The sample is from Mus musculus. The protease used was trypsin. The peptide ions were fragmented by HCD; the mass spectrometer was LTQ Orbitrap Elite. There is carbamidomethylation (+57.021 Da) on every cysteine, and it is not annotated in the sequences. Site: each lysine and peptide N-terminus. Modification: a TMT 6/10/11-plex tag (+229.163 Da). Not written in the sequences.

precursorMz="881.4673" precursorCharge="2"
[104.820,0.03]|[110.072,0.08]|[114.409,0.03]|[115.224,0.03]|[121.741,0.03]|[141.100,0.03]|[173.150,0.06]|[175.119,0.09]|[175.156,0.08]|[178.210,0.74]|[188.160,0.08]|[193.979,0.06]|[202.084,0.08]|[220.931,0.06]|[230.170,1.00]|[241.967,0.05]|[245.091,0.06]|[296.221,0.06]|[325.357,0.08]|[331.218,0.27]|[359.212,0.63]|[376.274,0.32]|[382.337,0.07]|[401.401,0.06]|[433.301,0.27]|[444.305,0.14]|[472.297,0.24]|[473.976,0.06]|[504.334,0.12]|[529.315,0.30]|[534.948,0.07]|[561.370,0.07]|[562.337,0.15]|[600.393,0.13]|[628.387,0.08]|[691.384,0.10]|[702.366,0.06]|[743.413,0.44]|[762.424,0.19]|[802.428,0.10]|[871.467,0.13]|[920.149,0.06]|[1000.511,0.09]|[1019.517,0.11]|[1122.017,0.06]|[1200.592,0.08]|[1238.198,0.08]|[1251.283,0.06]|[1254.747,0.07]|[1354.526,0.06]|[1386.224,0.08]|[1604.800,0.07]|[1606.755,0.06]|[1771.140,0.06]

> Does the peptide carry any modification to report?
No modification to report.

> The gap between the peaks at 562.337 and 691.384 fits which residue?
The gap equals 129.047 and corresponds to glutamate (E), which has a residue mass of 129.043.

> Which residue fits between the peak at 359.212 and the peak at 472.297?
Taking the difference yields 113.085, in agreement with leucine or isoleucine (L/I), residue mass 113.084.

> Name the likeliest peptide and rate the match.
ELGVDQEAEEGK (confidence 99%)

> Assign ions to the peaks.
230.170  whole tag
359.212  b1
743.413  b5
376.274  y1
529.315  b3
331.218  a1
433.301  y2
472.297  b2
762.424  y5
562.337  y3
444.305  a2
600.393  a4
871.467  b6
1019.517  y7
691.384  y4
1000.511  b7
1200.592  b9
628.387  b4
702.366  y11++

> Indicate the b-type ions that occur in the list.
b1, b2, b3, b4, b5, b6, b7 and b9.

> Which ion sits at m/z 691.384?
That's y4 at m/z 691.384, in other words the last 4 residues (EEGK), charge 1+.